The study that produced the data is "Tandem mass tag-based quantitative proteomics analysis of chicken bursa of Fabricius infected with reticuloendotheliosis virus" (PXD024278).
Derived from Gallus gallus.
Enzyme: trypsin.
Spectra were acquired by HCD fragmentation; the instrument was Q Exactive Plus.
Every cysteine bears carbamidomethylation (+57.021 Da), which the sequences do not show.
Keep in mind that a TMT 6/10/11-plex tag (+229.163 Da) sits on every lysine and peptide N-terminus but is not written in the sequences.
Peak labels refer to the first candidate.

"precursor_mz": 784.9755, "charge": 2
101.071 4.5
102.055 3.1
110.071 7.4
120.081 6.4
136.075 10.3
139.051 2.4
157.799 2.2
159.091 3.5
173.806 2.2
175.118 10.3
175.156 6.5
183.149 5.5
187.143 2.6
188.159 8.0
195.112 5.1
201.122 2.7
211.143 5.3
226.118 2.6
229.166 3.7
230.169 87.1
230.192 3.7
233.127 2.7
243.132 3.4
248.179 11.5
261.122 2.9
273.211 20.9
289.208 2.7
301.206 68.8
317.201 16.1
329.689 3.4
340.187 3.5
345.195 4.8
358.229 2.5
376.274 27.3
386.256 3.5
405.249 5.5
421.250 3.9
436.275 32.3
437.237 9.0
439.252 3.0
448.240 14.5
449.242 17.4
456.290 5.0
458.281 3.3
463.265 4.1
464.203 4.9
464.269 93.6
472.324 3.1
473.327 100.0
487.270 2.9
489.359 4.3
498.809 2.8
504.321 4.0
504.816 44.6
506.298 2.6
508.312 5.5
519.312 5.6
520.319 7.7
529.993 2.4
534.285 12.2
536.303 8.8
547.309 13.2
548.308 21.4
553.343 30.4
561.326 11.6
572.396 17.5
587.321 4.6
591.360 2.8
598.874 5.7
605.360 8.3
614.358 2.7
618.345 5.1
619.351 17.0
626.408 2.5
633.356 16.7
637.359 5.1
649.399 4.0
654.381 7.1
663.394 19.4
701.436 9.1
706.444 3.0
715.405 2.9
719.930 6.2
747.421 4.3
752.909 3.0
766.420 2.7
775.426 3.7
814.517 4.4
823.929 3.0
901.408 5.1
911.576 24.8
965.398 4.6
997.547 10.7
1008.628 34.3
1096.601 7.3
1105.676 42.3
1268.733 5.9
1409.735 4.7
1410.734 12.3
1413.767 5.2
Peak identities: 102.055 -> immonium E, 136.075 -> immonium Y, 183.149 -> internal-PL-28, 195.112 -> internal-PP, 211.143 -> internal-PL, 230.169 -> whole tag, 233.127 -> internal-YP-28, 243.132 -> internal-LE, 261.122 -> internal-YP, 273.211 -> a1, 301.206 -> b1, 340.187 -> internal-PLE, 376.274 -> y1, 405.249 -> internal-PPPL, 436.275 -> a2, 437.237 -> internal-PPLE, 439.252 -> internal-PLEV, 456.290 -> y6^2, 464.269 -> b2, 473.327 -> y2, 504.816 -> y7^2, 536.303 -> internal-PPLEV, 553.343 -> y8^2, 561.326 -> b3, 572.396 -> y3, 633.356 -> internal-PPPLEV, 701.436 -> y4, 814.517 -> y5, 911.576 -> y6, 997.547 -> b7, 1008.628 -> y7, 1105.676 -> y8, 1268.733 -> y9
Potential peptides: {"AYPPPLEVPK": "99%"}
Molecular formula: C70[13C]8H123N13[15N]2O18
Monoisotopic mass: 1567.9380 Da
Precursor mass error: -1.0 ppm
Bonds covered: 9 of 9
Protein's organism: Gallus gallus
Measured neutral mass: 1567.936 Da
Order not fixed by the main ion series: none